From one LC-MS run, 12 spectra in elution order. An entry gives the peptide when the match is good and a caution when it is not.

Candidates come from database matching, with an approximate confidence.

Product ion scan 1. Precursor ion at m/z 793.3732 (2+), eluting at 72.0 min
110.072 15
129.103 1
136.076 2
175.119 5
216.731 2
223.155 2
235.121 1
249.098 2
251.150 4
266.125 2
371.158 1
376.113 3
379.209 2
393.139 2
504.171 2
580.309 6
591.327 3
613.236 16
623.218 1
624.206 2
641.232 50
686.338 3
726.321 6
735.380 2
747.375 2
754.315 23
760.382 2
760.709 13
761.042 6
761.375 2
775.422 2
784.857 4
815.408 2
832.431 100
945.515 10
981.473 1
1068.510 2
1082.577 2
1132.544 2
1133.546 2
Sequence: YNDQ[-17.0265]HIPGSPFTAR
Estimated confidence: 50%
Other possibilities: YN[-17.0265]DQHIPGSPFTAR (25%)
These differ only in where the modification sits.
Fragment assignments (top candidate): y1 (175.119); y5 (591.327); y7 (735.380); y8 (832.431); y9 (945.515); y10 (1082.577); b3 (393.139); b4 (504.171); b5 (641.232); b6 (754.315); y8-NH3 (815.408); b3-NH3 (376.113); b5-H2O (623.218); b5-NH3 (624.206); a5 (613.236); a6 (726.321); parent-NH3²⁺ (784.857); int(HI-CO) (223.155); int(Q[-17.0265]H) (249.098); int(HI) (251.150); H immonium (110.072); Y immonium (136.076)

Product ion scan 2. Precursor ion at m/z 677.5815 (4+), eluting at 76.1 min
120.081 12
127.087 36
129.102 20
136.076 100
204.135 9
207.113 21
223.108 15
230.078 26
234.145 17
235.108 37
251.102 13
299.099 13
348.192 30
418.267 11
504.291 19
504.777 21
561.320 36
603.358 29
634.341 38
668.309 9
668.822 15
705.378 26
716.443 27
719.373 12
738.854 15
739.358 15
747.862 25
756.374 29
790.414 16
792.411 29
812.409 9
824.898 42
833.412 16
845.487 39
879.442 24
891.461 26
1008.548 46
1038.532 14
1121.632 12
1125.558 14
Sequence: YSGELHLVHWNSAK[+43.0058]YSSASEAISK
Estimated confidence: 40%
Other possibilities: -
Fragment assignments: y2 (234.145); y4 (418.267); y6 (634.341); y7 (705.378); y8 (792.411); y9 (879.442); b2 (251.102); b11²⁺ (668.822); b13²⁺ (747.862); b14²⁺ (833.412); y1-H2O (129.102); b13-H2O²⁺ (738.854); b14-NH3²⁺ (824.898); a2 (223.108); Y immonium (136.076); b13-H2O²⁺ isotope (739.358)

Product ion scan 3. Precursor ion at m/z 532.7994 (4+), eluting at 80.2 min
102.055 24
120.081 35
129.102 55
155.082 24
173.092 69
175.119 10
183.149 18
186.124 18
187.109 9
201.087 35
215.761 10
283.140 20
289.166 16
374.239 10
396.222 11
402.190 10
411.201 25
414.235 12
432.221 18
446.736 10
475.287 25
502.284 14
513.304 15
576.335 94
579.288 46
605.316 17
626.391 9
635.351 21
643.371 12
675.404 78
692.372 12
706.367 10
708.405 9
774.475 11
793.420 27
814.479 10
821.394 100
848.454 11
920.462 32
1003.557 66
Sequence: AEN[+0.9840]GKLVINGKPITIFQER
Estimated confidence: 90%
Other possibilities: -
Molecular formula: C95H158N26O29
Theoretical neutral mass: 2127.1688 Da
Mass error: -0.1 ppm
Matched intensity: 38%
Fragment assignments: y1 (175.119); y3 (432.221); y4 (579.288); y5 (692.372); y6 (793.420); y8 (1003.557); y8²⁺ (502.284); y12²⁺ (708.405); y14²⁺ (814.479); y17³⁺ (643.371); b2 (201.087); a2 (173.092); int(N[+0.9840]GKL) (414.235); E immonium (102.055); F immonium (120.081)

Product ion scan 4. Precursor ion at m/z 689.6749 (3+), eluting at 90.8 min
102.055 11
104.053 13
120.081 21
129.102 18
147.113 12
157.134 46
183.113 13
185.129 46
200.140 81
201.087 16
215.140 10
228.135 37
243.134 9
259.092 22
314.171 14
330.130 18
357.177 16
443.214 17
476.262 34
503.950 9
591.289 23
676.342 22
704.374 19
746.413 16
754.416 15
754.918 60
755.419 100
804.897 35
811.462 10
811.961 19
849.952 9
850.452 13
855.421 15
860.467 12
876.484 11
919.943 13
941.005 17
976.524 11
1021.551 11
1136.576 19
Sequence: NLETPSC[+57.0215]KN[+0.9840]GFLLDGFPR at M+1
Estimated confidence: 90%
Other possibilities: -
Molecular formula: C91H140N24O29S
Theoretical neutral mass: 2064.9939 Da
Matched intensity: 37%
Species: Mus musculus
Fragment assignments: y4 (476.262); y5 (591.289); y6 (704.374); y9 (1021.551); y10 (1136.576); y14²⁺ (804.897); y15²⁺ (855.421); y16²⁺ (919.943); b2 (228.135); b3 (357.177); a2 (200.140); E immonium (102.055); F immonium (120.081)

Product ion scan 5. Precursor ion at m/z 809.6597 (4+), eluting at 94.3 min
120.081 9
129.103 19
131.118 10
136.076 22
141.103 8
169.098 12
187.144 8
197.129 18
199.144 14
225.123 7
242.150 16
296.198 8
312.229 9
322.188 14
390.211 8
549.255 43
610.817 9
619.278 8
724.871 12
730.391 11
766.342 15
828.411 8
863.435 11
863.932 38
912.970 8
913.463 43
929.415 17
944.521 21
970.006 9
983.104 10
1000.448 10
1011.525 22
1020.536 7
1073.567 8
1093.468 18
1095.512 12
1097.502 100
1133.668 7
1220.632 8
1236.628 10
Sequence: MKEIAEAYLGHPVTN[+0.9840]AVITVPAYFNDSQR
Estimated confidence: 65%
Other possibilities: -
Fragment assignments: y3 (390.211); y5 (619.278); y6 (766.342); y7 (929.415); y8 (1000.448); y9 (1097.502); y9²⁺ (549.255); b15²⁺ (828.411); b16²⁺ (863.932); b17²⁺ (913.463); b18²⁺ (970.006); b19²⁺ (1020.536); b19-H2O²⁺ (1011.525); int(PA-CO) (141.103); int(PA) (169.098); int(PV) (197.129); F immonium (120.081); Y immonium (136.076)

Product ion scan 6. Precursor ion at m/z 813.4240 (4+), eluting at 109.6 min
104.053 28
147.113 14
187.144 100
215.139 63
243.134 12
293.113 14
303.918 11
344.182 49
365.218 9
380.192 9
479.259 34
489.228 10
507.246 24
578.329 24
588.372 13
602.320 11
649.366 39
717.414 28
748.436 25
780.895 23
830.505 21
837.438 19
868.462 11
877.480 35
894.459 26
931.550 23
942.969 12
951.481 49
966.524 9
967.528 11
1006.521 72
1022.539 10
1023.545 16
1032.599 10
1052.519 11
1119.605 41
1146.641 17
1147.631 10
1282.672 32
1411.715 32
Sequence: EIHLQIGQVHEEFINNMANTTIESLIQK at M+1
Estimated confidence: 90%
Other possibilities: -
Molecular formula: C142H229N39O46S
Theoretical neutral mass: 3248.6500 Da
Matched intensity: 42%
Species: Mus musculus
Fragment assignments: y1 (147.113); y5 (588.372); y6 (717.414); y7 (830.505); y8 (931.550); y9 (1032.599); y10 (1146.641); b2 (243.134); b3 (380.192); b13²⁺ (780.895); b14²⁺ (837.438); b15²⁺ (894.459); b16²⁺ (951.481); b18²⁺ (1052.519); b16-NH3²⁺ (942.969); a2 (215.139); int(TIE) (344.182); M immonium (104.053)

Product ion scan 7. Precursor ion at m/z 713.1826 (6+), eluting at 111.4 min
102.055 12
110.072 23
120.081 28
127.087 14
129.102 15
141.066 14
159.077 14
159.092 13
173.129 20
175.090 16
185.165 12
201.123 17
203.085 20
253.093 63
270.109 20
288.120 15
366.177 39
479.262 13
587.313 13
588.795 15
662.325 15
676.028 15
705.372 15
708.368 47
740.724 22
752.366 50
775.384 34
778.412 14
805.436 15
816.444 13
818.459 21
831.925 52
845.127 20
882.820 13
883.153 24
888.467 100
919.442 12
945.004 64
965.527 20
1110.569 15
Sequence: GTELVTSLTSVLHDDKEFPNPEVFDPGHFLDEN[+0.9840]GNFKK
Estimated confidence: 40%
Other possibilities: GTELVTSLTSVLHDDKEFPNPEVFDPGHFLDENGN[+0.9840]FKK (10%)
These differ only in where the modification sits.
Fragment assignments (top candidate): y6 (708.368); y13²⁺ (752.366); b2 (159.077); b3 (288.120); y1-H2O (129.102); b2-H2O (141.066); b3-H2O (270.109); int(LHD) (366.177); E immonium (102.055); H immonium (110.072); F immonium (120.081)

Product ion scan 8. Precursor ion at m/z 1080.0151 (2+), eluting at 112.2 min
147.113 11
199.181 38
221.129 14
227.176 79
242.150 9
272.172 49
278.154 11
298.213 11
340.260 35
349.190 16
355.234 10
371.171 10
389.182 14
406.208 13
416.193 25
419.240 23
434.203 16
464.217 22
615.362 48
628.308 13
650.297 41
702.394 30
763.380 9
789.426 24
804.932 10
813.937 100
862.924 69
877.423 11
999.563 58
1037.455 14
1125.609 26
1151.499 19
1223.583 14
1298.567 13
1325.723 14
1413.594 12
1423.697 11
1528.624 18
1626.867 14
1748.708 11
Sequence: LLLAGYDDFNC[+57.0215]NVW[+31.9898]DALK
Estimated confidence: 85%
Other possibilities: -
Molecular formula: C97H143N23O31S
Theoretical neutral mass: 2158.0041 Da
Mass error: +5.3 ppm
Matched intensity: 29%
Species: Mus musculus
Fragment assignments: y1 (147.113); y6 (763.380); y7 (877.423); y8 (1037.455); y9 (1151.499); y10 (1298.567); y11 (1413.594); y12 (1528.624); y14 (1748.708); b2 (227.176); b3 (340.260); a2 (199.181); int(LAG) (242.150); int(LLA) (298.213)

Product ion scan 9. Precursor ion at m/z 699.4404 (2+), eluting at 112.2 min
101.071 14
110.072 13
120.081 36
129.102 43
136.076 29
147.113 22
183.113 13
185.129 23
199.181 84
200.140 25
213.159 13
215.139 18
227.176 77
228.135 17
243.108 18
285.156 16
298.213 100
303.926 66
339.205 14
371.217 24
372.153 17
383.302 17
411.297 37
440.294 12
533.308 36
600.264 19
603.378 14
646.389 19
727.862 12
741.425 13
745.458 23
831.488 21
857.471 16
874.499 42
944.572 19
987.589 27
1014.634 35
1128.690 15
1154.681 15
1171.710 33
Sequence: LIALLEVLSQK[+43.0058]K
Estimated confidence: 90%
Other possibilities: -
Molecular formula: C64H116N16O18
Theoretical neutral mass: 1396.8654 Da
Mass error: +0.6 ppm
Matched intensity: 58%
Species: Mus musculus
Fragment assignments: y1 (147.113); y4 (533.308); y5 (646.389); y6 (745.458); y7 (874.499); y8 (987.589); y10 (1171.710); b2 (227.176); b3 (298.213); b4 (411.297); y1-H2O (129.102); y7-NH3 (857.471); y10-NH3 (1154.681); a2 (199.181); a4 (383.302); int(IA) (185.129); int(VL) (213.159); Q immonium (101.071)

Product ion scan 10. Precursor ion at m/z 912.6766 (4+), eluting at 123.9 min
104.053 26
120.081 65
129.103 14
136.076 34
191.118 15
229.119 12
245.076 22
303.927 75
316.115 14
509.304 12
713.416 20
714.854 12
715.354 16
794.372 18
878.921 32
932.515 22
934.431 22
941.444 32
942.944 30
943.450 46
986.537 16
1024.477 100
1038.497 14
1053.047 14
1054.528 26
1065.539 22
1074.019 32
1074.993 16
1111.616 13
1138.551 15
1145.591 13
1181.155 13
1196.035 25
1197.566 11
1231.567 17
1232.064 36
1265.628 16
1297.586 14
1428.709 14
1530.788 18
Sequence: FAFEEGLFLMADEVYQDNVYAEGSQFHSFKK at M+1
Estimated confidence: 90%
Other possibilities: -
Molecular formula: C169H236N38O51S
Theoretical neutral mass: 3645.6762 Da
Matched intensity: 74%
Species: Mus musculus
Fragment assignments: y4 (509.304); y9 (1065.539); y11 (1265.628); y12 (1428.709); y12²⁺ (714.854); y15²⁺ (878.921); y16²⁺ (942.944); y17²⁺ (1024.477); y18²⁺ (1074.019); y19²⁺ (1138.551); y20²⁺ (1196.035); y21²⁺ (1231.567); b7 (794.372); b8 (941.444); b9 (1054.528); y1-H2O (129.103); y16-NH3²⁺ (934.431); a2 (191.118); int(EV) (229.119); int(DE) (245.076); int(EEG) (316.115); M immonium (104.053); F immonium (120.081); Y immonium (136.076); y12²⁺ isotope (715.354); y16²⁺ isotope (943.450); y21²⁺ isotope (1232.064)

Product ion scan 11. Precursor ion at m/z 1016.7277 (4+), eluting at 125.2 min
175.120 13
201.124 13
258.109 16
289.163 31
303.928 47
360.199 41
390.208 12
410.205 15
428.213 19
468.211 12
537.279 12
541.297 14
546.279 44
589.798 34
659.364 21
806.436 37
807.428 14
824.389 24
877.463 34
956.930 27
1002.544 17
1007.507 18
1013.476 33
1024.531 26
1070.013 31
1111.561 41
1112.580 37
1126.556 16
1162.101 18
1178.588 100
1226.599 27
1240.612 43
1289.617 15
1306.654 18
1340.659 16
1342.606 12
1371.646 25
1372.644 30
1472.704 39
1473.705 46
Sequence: AVHDNMDLN[+0.9840]KIDDLMQDITEQQDIAQEISEAFSQR at M+2
Estimated confidence: 15%
Other possibilities: AVHDN[+0.9840]MDLNKIDDLMQDITEQQDIAQEISEAFSQR at M+2 (15%); AVHDNMDLNKIDDLMQDITEQQDIAQEISEAFSQR at M+3 (10%)
Either deamidation, or the instrument picked a heavier isotope.
Fragment assignments (top candidate): y1 (175.120); y3 (390.208); y4 (537.279); y7 (824.389); b23²⁺ (1342.606)

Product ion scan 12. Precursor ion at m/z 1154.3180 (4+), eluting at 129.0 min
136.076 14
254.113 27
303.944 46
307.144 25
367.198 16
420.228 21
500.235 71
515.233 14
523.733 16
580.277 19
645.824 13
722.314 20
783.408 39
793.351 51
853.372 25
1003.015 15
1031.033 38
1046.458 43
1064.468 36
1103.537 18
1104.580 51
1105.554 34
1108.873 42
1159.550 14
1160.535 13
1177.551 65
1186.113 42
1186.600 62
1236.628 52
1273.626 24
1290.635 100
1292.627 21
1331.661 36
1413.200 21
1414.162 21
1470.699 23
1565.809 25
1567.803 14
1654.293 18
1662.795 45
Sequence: APFTNFDPSSLLPSSLDYW[+3.9949]TYFGSLTHPPLHESVTWVIC[+57.0215]K
Estimated confidence: 40%
Other possibilities: -
Fragment assignments: y2 (307.144); y3 (420.228); y13 (1565.809); y13²⁺ (783.408); y18²⁺ (1031.033); y21²⁺ (1236.628); y22²⁺ (1331.661); y23²⁺ (1413.200); y24²⁺ (1470.699); y28²⁺ (1662.795); y28³⁺ (1108.873); b7 (793.351); b10 (1064.468); b11 (1177.551); b12 (1290.635); y28-NH3²⁺ (1654.293); b10-H2O (1046.458); b11-H2O (1159.550); b11-NH3 (1160.535); int(PSSLD) (500.235); int(PFTNFD) (722.314); Y immonium (136.076)

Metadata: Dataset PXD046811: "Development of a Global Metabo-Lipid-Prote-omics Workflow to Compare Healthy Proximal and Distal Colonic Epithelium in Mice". In terms of species, the sample is from Mus musculus. Conditions of this sample: genotype: wild type; health: healthy. Protease for the digest: trypsin. These are HCD spectra acquired on Q Exactive HF-X.